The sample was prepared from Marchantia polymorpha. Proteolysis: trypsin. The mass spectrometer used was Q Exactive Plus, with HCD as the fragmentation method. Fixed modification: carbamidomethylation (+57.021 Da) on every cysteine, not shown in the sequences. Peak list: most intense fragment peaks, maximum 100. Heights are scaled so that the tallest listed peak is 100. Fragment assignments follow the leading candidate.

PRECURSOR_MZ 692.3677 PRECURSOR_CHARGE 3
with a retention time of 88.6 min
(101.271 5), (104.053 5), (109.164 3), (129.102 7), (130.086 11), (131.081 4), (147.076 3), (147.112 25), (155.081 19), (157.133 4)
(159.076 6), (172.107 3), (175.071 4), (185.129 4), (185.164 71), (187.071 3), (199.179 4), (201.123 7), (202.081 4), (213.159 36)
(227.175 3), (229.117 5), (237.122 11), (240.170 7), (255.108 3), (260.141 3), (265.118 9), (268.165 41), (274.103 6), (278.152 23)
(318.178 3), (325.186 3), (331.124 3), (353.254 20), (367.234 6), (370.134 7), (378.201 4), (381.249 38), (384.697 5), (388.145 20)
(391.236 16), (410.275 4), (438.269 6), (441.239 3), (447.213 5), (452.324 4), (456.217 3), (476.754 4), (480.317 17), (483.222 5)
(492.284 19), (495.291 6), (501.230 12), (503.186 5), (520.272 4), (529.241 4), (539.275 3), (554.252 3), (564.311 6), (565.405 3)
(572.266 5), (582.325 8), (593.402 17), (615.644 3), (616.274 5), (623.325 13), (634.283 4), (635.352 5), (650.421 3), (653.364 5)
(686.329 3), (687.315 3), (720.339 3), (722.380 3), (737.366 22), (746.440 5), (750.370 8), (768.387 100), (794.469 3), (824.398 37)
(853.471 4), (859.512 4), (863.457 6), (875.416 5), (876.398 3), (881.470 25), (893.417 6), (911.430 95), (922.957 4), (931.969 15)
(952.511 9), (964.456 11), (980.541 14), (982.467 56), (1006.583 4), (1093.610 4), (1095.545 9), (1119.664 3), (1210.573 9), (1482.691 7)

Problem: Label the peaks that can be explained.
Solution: y8 = 911.430 | a2 = 185.164 | y9 = 982.467 | internal LPG = 268.165 | internal LPGL = 381.249 | y7 = 824.398 | b2 = 213.159 | y1 = 147.112 | y2 = 278.152 | y6 = 737.366 | y4 = 492.284 | internal PG = 155.081 | b5 = 480.317 | b6 = 593.402 | y3 = 391.236 | y19++ = 931.969 | b11 = 980.541 | y5 = 623.325 | y1-NH3 = 130.086 | y9-H2O = 964.456 | y10 = 1095.545 | y11 = 1210.573 | y15 = 1482.691 | internal DL-CO = 201.123 | y1-H2O = 129.102 | internal SA = 159.076 | y8-H2O = 893.417 | b4 = 367.234 | internal PGLIG = 438.269 | internal SAD = 274.103 | internal PGLIGG = 495.291 | y9-NH3++ = 483.222 | M immonium = 104.053 | internal DL = 229.117 | y8-H2O++ = 447.213 | internal SN = 202.081 | internal LA = 185.129 | a5 = 452.324 | internal LI-CO = 199.179 | internal SS = 175.071 | y19-H2O++ = 922.957 | internal LA-CO = 157.133 | internal SA-CO = 131.081 | internal LI = 227.175 | internal AD = 187.071 | b7 = 650.421 | b9 = 794.469 | y8++ = 456.217 | y2-H2O = 260.141 | internal GSAD = 331.124 | internal SS-CO = 147.076 | y6-NH3 = 720.339 | y10-H2O++ = 539.275 | a6 = 565.405

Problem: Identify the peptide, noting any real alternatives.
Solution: VLPGLIGGSADLASSNMTLMK 99%

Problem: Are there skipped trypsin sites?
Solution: No missed sites.

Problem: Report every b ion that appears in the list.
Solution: b2, b4, b5, b6, b7, b9 and b11.

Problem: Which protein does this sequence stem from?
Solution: transketolase (AXG93_3340s1130, A0A176VV86), residues 583 to 603.